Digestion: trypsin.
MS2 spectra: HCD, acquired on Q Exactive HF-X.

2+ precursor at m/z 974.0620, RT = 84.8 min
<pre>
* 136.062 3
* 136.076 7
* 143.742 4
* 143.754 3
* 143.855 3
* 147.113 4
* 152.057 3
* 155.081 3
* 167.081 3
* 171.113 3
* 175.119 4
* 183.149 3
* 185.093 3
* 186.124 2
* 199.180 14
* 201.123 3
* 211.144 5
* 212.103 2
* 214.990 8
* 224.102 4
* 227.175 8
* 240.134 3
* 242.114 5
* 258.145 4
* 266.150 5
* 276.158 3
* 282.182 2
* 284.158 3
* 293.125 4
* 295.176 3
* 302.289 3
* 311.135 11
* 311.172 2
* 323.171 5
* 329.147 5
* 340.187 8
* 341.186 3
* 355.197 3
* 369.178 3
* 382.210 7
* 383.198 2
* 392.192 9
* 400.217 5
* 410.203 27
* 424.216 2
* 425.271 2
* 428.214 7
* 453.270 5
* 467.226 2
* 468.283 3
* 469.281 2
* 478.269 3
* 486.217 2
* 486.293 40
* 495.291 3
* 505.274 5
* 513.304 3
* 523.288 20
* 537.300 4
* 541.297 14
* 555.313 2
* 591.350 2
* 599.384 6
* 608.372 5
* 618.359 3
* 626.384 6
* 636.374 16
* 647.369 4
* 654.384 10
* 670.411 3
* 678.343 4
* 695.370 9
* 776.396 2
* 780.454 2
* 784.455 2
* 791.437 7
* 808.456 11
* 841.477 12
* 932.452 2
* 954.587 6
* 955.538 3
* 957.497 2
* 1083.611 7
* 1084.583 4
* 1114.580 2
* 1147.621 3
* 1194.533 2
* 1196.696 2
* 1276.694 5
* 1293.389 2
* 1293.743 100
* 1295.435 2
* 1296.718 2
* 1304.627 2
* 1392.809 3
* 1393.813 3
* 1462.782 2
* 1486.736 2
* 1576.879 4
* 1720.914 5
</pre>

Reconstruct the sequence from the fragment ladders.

Since the precursor at m/z 974.0620 has charge 2+, its neutral mass is 1946.109 Da.

y ions, from the C-terminus, starting at water plus a proton (19.018):
y1 147.113: +128.095 = K
y2 276.158: +129.045 = E
y4 486.293: +210.135 = maybe L/I + P; order not shown
y5 599.384: +113.091 = L/I
y6 670.411: +71.027 = A
y7 784.455: +114.044 = N
y8 841.477: +57.022 = G
y10 1083.611: +242.134 = maybe E + L/I, or K + N; order not shown
y11 1196.696: +113.085 = L/I
y12 1293.743: +97.047 = P
y13 1392.809: +99.066 = V
y15 1576.879: +184.070 = maybe P + S; order not shown
From the last y ion to the whole peptide (MH+): 370.24 = residues not identified by this step

The b-ion series, read from the N-terminus, with a start of 1.007 (one proton):
b2 227.175: +226.168 = tentatively L/I + L/I
b? 468.283: +241.108 = residues not identified by this step
b? 555.313: +87.030 = S
b? 654.384: +99.071 = V

The complement of y 1576.879 lies 144.07 from b 227.175: maybe G + S; order not shown
The complement of y 1576.879 lies 97.04 from b 468.283: P

Sequence with mass gaps: [226.168][144.07]PSVPL[242.134]GNAL[210.135]EK. L is written for L/I.

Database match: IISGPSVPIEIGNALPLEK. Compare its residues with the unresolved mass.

The gap of 226.168 is II, calculated 226.168.
The gap of 144.07 is SG, calculated 144.053.
The gap of 242.134 is EI, calculated 242.127.
The gap of 210.135 is PL, calculated 210.137.
Whole peptide: calculated 1946.109 Da, measured 1946.109.

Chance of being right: 99%
Ions assigned:
147.113	y(1)
155.081	GP internal
167.081	PS-H2O internal
171.113	IG internal
183.149	PI-CO internal
185.093	PS internal
199.180	a(2)
201.123	IS internal
211.144	PI internal
224.102	SGP-H2O internal
227.175	b(2)
242.114	SGP internal
258.145	y(2)-H2O
266.150	PSV-H2O internal
276.158	y(2)
282.182	ALP internal
284.158	PSV internal
329.147	SGPS internal
340.187	PIE internal
355.197	ISGP internal
453.270	PIEI internal
468.283	b(5)
486.293	y(4)
537.300	b(6)-H2O
555.313	b(6)
599.384	y(5)
626.384	a(7)
636.374	b(7)-H2O
647.369	y(12)^2
654.384	b(7)
670.411	y(6)
784.455	y(7)
808.456	y(16)-H2O^2
841.477	y(8)
1083.611	y(10)
1196.696	y(11)
1276.694	y(12)-NH3
1293.743	y(12)
1392.809	y(13)
1393.813	y(13) isotope
1576.879	y(15)